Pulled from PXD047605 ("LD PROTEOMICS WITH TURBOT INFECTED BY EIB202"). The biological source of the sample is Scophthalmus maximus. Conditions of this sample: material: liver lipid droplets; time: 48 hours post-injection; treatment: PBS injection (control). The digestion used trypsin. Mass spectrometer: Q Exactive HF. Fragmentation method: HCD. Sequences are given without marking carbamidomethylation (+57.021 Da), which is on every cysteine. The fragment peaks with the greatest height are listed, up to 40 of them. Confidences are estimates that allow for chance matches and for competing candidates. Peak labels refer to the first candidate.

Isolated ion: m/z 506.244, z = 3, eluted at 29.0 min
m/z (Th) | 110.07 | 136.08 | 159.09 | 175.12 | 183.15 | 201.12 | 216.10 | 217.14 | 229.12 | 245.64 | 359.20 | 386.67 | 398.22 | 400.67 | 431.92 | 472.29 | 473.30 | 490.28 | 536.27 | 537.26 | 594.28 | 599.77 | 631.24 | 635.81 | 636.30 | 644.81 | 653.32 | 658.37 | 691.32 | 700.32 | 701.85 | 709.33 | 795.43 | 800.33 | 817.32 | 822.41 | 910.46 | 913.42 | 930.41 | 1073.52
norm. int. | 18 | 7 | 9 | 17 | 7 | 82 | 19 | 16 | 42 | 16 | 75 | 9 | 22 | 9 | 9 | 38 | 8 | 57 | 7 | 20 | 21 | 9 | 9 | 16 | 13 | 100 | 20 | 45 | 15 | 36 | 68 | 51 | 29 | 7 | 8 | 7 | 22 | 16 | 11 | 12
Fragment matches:
175.12,y1
359.20,y3
472.29,y4
658.37,y5
795.43,y6
398.22,y6^2
1073.52,y8
537.26,y8^2
594.28,y9^2
644.81,y10^2
709.33,y11^2
229.12,b2
700.32,y11-18^2
201.12,a2
216.10,internal-TN
110.07,imm(H)
136.08,imm(Y)
159.09,imm(W)
ID: VETNYDHWLPSR (very strong)
Modifications: none
Chemical formula: C68H97N19O21
Calculated mass: 1515.7106 Da
Matched intensity: 64%
Bond coverage: 9 of 11
Neutral mass: 1515.710 Da